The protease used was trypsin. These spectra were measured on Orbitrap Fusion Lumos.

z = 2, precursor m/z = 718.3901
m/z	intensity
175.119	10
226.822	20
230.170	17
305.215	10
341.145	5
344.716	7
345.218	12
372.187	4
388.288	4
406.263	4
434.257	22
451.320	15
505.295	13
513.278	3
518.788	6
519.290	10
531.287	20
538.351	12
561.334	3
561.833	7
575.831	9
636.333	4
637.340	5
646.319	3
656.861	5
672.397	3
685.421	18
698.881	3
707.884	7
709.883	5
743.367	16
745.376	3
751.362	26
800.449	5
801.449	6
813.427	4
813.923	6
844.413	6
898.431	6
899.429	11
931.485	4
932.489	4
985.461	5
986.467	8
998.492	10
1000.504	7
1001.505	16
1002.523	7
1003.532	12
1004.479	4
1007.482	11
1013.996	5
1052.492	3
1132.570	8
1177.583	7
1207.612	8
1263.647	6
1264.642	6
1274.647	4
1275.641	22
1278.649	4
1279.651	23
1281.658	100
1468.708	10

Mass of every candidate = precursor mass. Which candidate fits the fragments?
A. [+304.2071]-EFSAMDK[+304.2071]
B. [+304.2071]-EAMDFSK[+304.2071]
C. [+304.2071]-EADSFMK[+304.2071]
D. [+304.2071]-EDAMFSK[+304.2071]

Result: B, [+304.2071]-EAMDFSK[+304.2071].

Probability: 99%
Fragment ions: tag ion 305.215, a1 406.263, b1 434.257, y1 451.320, b2 505.295, y2 538.351, b3 636.333, y3 685.421, p-NH3++ 709.883, b4 751.362, y4 800.449, b5 898.431, y5 931.485, b6 985.461, y6 1002.523